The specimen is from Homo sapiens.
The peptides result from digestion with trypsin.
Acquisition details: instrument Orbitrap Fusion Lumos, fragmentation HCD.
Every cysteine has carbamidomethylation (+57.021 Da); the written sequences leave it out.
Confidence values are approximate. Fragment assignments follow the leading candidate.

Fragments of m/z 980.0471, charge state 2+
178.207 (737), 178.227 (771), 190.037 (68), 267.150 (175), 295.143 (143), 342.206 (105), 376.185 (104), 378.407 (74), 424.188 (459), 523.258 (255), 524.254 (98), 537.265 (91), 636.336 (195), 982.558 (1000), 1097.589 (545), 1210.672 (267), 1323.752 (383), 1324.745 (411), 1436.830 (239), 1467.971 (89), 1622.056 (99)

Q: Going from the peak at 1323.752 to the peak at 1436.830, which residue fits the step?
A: For a gap of 113.078, the match is leucine or isoleucine (L/I), with residue mass 113.084.

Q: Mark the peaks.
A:
a2: 267.150
b2: 295.143
int FEV: 376.185
b3: 424.188
b4: 523.258
b5: 636.336
y7: 982.558
y8: 1097.589
y9: 1210.672
y10: 1323.752
y10 13C: 1324.745
y11: 1436.830

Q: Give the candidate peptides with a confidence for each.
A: FFEVILIDPFHK(+114.04)AIR
Chance of being right: 99%
Could also be: none found

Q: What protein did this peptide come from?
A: Large ribosomal subunit protein eL15 (RPL15, P61313), residues 129 to 143.

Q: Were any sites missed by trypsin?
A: The peptide contains none.

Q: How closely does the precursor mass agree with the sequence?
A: The theoretical m/z is 980.0462, which gives an error of +0.9 ppm.

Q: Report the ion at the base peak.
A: m/z 982.558: y7, the last 7 residues (PFHKAIR), charge 1+.